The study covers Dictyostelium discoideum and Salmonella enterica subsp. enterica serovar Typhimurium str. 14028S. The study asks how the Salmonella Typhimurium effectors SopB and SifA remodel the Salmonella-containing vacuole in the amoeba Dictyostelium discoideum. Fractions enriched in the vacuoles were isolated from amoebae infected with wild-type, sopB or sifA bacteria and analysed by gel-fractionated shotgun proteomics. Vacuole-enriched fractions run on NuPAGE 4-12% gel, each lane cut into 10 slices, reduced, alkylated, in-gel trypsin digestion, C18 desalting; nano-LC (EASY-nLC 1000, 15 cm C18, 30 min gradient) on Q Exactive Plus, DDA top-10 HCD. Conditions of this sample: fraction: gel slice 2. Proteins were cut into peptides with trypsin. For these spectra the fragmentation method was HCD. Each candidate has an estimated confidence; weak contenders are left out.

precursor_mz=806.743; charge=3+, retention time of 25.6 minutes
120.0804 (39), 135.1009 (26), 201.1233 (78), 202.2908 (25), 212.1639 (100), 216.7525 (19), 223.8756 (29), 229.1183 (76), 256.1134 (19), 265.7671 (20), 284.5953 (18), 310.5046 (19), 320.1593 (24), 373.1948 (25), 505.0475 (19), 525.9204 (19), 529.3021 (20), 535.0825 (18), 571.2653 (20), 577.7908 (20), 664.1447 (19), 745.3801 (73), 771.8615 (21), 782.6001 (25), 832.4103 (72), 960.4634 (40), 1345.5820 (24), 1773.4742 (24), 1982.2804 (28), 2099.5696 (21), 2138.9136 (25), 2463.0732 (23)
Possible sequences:
#1 DLVENFIGSLQEIQSPSLSGER - 0.60
Observed mass: 2417.207 Da
Labelled peaks: immonium F at 120.0804 | a2 at 201.1233 | b2 at 229.1183 | y7(2+) at 373.1948 | b5 at 571.2653 | y7 at 745.3801 | y8 at 832.4103 | y9 at 960.4634